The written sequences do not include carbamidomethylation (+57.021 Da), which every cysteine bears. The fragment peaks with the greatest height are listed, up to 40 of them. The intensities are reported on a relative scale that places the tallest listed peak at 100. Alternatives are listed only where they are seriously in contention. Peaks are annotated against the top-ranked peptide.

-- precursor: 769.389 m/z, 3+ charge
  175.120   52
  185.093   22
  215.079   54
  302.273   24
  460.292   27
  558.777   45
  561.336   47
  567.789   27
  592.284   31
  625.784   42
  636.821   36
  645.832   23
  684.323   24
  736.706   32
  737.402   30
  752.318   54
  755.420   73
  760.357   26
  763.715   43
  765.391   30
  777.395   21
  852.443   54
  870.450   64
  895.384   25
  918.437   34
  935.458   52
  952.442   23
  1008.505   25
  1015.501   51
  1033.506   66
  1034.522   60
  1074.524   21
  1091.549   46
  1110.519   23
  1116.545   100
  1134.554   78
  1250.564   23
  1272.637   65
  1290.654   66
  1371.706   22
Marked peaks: no ion series assigned
Best hit: unknown
Neutral mass: 2305.145 Da

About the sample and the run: The protease used was trypsin. Spectra were acquired by HCD fragmentation; the instrument was Q Exactive HF-X.